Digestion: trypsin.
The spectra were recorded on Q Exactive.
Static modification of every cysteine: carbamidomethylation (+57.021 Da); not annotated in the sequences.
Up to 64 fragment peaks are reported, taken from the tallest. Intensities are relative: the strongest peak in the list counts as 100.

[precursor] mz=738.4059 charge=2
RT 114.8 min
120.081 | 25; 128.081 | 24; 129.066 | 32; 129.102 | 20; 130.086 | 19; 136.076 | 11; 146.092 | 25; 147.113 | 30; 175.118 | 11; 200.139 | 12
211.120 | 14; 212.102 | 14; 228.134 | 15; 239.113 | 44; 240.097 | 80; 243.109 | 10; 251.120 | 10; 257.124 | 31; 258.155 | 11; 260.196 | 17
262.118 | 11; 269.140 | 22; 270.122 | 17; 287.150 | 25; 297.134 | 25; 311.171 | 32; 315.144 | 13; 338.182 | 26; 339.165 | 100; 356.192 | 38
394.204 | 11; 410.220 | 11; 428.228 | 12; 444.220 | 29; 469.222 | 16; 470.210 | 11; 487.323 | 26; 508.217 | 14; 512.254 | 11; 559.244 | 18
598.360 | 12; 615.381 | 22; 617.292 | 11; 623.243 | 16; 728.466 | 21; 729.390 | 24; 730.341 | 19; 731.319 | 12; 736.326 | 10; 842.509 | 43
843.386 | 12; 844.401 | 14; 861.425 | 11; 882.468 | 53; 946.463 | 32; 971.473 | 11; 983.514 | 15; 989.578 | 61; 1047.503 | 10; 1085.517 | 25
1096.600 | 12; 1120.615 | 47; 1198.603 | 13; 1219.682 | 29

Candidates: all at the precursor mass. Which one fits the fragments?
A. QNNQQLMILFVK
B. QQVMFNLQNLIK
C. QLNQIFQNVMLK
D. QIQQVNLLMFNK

QQVMFNLQNLIK, option B. Totals of matched b and y ions: 2 for A, 12 for B, 4 for C and 1 for D.

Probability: 99%
Matched peaks: 339.165 is b3-NH3, 240.097 is b2-NH3, 989.578 is y8, 1120.615 is y9, 239.113 is b2-H2O, 842.509 is y7, 356.192 is b3, 257.124 is b2, 147.113 is y1, 1219.682 is y10, 338.182 is b3-H2O, 487.323 is y4, 1085.517 is b9-H2O, 120.081 is F immonium, 615.381 is y5, 728.466 is y6, 129.102 is y1-H2O, 130.086 is y1-NH3, 260.196 is y2, 469.222 is b4-H2O, 228.134 is internal QV, 844.401 is b7-NH3, 1198.603 is b10-H2O, 731.319 is b6-NH3, 598.360 is y5-NH3, 200.139 is internal QV-CO, 861.425 is b7, 470.210 is b4-NH3, 262.118 is internal FN, 971.473 is b8-H2O, 243.109 is internal QN